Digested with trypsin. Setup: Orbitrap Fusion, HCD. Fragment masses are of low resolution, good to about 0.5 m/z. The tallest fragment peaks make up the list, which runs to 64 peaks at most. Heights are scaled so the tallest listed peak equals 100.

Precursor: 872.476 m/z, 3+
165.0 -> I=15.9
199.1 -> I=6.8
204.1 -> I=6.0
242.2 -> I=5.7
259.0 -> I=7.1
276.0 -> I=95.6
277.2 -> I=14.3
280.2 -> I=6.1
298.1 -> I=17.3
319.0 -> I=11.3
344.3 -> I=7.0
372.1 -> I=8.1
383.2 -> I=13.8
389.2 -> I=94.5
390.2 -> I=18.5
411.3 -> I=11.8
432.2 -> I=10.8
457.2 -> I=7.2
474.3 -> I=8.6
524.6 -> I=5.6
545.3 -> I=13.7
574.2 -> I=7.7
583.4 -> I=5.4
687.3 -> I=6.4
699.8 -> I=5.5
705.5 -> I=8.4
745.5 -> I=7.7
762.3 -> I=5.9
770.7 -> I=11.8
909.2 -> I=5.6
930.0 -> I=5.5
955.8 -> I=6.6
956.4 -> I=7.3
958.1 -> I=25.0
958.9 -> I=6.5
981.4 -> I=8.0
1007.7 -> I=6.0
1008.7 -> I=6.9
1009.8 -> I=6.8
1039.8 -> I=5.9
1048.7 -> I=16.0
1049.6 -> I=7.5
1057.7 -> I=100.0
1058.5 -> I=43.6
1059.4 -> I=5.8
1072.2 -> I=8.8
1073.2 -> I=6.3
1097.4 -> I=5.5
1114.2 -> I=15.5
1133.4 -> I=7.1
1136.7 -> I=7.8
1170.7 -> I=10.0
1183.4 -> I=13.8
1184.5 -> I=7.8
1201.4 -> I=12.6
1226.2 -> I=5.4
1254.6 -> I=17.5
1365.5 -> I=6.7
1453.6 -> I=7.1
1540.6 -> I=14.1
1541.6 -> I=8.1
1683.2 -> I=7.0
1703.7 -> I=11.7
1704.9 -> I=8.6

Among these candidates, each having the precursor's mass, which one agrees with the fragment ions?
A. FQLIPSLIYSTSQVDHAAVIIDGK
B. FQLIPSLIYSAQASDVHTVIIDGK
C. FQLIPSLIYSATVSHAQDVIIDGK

Selected: B, FQLIPSLIYSAQASDVHTVIIDGK.

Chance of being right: 0.99
Peak labels: y2 (204.1); b2-NH3 (259.0); b2 (276.0); y3 (319.0); b3-NH3 (372.1); b3 (389.2); b3 iso1 (390.2); y4 (432.2); a4 (474.3); y5 (545.3); y20^3 (705.5); y7 (745.5); y15^2 (770.7); y17^2 (909.2); y18-H2O^2 (956.4); y9 (981.4); y20-H2O^2 (1048.7); y20^2 (1057.7); y21^2 (1114.2); y22^2 (1170.7); y11 (1183.4); y11 iso1 (1184.5); y12 (1254.6); y13-NH3 (1365.5); y14 (1453.6); y15 (1540.6); y15 iso1 (1541.6); y16 (1703.7); y16 iso1 (1704.9)